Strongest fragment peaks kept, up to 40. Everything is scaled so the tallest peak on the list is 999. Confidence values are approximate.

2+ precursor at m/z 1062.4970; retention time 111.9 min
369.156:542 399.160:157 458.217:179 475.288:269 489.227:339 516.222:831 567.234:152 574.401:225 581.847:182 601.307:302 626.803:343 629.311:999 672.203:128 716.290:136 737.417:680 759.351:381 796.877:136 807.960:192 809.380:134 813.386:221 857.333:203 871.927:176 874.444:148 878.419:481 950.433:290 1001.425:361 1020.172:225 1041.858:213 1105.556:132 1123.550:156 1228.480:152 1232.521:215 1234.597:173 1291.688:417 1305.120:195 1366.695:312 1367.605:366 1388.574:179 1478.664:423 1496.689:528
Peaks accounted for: [(475.288, "y4"), (737.417, "y6"), (1123.550, "y9"), (626.803, "y10^2"), (878.419, "y14^2"), (369.156, "b3"), (516.222, "b4"), (629.311, "b5"), (1001.425, "b8"), (1105.556, "y9-H2O"), (1234.597, "y10-H2O"), (1478.664, "y12-NH3"), (601.307, "a5")]
Potential peptides: {"(-17.03)-QAWFIENEEQEYVQTVK": 0.90}
Elemental formula: C97H138N22O32
Calculated mass: 2122.9848 Da
Precursor mass error: -2.5 ppm
Matched intensity: 48%
Bond coverage: 7 of 16
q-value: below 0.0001
Source protein: Annexin A1 (ANXA1, P04083)
Species: Homo sapiens
Precursor neutral mass: 2122.979 Da
Order not shown by the fragments: Q1-W3, E6-N7, E9-E11, Y12-V13, Q14-K17

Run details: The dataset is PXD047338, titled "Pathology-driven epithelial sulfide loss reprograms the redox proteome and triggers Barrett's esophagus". Material from Homo sapiens was analysed. Experimental condition: material: esophageal biopsy. Proteins were proteolysed with trypsin. The mass spectrometer was timsTOF Pro 2.